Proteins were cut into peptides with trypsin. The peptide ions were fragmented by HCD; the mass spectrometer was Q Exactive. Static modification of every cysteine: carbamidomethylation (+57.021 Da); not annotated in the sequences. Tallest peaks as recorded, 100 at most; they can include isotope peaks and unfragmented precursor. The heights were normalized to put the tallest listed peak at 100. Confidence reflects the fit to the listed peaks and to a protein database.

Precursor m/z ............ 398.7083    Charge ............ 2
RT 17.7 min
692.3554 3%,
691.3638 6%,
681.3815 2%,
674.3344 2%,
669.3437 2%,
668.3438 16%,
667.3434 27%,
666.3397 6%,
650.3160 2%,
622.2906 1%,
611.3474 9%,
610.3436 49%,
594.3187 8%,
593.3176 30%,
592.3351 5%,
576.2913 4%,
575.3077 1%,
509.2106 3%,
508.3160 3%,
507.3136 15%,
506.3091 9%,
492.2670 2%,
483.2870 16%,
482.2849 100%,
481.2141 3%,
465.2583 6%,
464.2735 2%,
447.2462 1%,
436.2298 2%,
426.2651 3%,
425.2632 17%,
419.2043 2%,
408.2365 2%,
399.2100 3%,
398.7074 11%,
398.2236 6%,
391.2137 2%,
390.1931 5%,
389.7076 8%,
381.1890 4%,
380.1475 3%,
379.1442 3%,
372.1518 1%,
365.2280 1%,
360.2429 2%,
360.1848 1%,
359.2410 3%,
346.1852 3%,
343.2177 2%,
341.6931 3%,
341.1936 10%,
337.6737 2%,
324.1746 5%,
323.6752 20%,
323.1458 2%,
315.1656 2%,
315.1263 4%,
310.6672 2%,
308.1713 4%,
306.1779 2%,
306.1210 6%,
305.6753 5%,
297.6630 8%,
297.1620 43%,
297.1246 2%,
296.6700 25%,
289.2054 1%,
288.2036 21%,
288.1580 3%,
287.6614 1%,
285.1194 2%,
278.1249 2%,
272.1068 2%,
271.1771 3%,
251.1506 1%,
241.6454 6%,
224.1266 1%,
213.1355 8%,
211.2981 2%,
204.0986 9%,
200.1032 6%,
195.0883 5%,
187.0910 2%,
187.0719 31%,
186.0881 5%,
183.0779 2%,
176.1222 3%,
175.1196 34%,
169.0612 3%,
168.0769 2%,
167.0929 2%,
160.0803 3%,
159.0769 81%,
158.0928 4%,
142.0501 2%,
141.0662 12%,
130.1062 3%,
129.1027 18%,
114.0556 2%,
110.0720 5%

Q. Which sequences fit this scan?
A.
1. DAQGHLR - 99%

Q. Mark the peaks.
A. 482.2849: y4; 159.0769: a2; 610.3436: y5; 297.1620: y5-NH3++; 175.1196: y1; 187.0719: b2; 593.3176: y5-NH3; 288.2036: y2; 425.2632: y3; 483.2870: y4 iso1; 398.7074: parent++; 341.1936: y6++; 611.3474: y5 iso1; 297.6630: y5-NH3++ iso1; 594.3187: y5-NH3 iso1; 465.2583: y4-NH3; 200.1032: internal-AQ; 241.6454: y4++; 195.0883: internal-GH; 390.1931: parent-NH3++; 110.0720: H immonium; 186.0881: internal-QG; 305.6753: y5++; 158.0928: y1-NH3; 308.1713: internal-GHL; 169.0612: b2-H2O; 399.2100: parent++ iso1; 160.0803: a2 iso1; 271.1771: y2-NH3; 509.2106: b5; 481.2141: a5; 426.2651: y3 iso1; 176.1222: y1 iso1; 341.6931: y6++ iso1; 167.0929: internal-GH-CO; 408.2365: y3-NH3; 436.2298: internal-QGHL; 681.3815: y6; 323.1458: internal-QGH; 306.1779: y5++ iso1; 464.2735: y4-H2O; 372.1518: b4; 289.2054: y2 iso1; 622.2906: b6; 251.1506: internal-HL

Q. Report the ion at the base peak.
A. It is y4 at m/z 482.2849: the last 4 residues (GHLR), charge 1+.